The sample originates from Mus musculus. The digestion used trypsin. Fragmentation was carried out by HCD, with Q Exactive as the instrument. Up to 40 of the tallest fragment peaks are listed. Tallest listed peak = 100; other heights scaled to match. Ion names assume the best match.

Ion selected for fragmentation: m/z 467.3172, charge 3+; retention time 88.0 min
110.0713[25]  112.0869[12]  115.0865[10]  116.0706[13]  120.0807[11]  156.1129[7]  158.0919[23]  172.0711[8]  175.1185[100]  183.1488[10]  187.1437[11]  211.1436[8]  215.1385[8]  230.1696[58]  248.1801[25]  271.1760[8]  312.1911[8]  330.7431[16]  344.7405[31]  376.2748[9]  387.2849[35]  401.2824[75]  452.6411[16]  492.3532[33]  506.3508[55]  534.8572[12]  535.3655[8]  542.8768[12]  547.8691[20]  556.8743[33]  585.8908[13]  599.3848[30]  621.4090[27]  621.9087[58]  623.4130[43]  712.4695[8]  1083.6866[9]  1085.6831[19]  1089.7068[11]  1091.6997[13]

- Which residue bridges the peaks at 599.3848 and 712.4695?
  A gap of 113.0847 fits leucine or isoleucine (L/I), residue mass 113.0841.

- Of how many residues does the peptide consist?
  It contains 8 residues.

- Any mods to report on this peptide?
  Yes, it has a TMT 6/10/11-plex tag on the N-terminus and a TMT 6/10/11-plex tag on K2.

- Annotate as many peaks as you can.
  y1 +R: 175.1185
y5: 599.3848
y6 +L: 712.4695
y7^2 +K[TMT6plex]: 535.3655
b2^2 +[TMT6plex]-TK[TMT6plex]: 344.7405
b3^2 +L: 401.2824
b5^2 +PL: 506.3508
b6^2 +T: 556.8743
y1-NH3: 158.0919
y2-NH3: 271.1760
b6-H2O^2: 547.8691
int LP-CO: 183.1488
int LT-CO: 187.1437
int LP: 211.1436
int LT: 215.1385
int PLT: 312.1911
Imm-R-NH3: 112.0869
cleaved tag: 230.1696

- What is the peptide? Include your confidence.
  [TMT6plex]-TK[TMT6plex]LPLTLR
Confidence in the match: 0.99

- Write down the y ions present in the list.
  y1, y5, y6 and y7.

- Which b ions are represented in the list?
  b2, b3, b5 and b6.